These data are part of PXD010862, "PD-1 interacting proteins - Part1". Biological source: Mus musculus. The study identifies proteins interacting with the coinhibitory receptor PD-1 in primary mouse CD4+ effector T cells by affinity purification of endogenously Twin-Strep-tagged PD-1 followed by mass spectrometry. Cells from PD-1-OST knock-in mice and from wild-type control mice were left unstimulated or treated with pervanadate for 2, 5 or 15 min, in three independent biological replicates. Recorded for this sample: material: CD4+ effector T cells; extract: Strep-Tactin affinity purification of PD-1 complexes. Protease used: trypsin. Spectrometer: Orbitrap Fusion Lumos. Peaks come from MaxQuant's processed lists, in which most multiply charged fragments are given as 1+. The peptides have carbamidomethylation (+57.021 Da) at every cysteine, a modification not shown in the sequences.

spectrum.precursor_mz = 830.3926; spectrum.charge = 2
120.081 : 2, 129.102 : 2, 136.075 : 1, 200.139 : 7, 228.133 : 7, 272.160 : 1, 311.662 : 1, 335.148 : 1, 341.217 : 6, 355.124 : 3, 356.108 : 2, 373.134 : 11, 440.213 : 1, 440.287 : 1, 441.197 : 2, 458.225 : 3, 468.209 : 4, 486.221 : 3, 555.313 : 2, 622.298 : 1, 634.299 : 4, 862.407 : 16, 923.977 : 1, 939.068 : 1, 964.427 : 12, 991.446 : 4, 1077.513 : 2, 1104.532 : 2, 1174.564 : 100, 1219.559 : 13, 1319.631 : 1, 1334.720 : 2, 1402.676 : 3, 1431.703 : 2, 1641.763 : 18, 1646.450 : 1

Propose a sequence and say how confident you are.
QEDIPISGWAVECR (confidence 0.99)

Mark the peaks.
y2 = 335.15, b3-H2O = 355.12, b3-NH3 = 356.11, b3 = 373.13, a4 = 458.23, b4-H2O = 468.21, b4 = 486.22, y5 = 634.30, y8 = 964.43, y9 = 1077.51, y10 = 1174.56, y12 = 1402.68

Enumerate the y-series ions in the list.
y2, y5, y8, y9, y10 and y12.

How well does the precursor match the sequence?
Theory gives m/z 830.3934; the error is then -1.0 ppm.

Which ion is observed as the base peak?
The m/z 1174.564 peak is y10, meaning the last 10 residues (PISGWAVECR), charge 1+.

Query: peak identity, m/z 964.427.
The peak at m/z 964.427 belongs to y8, i.e. the last 8 residues (SGWAVECR), charge 1+.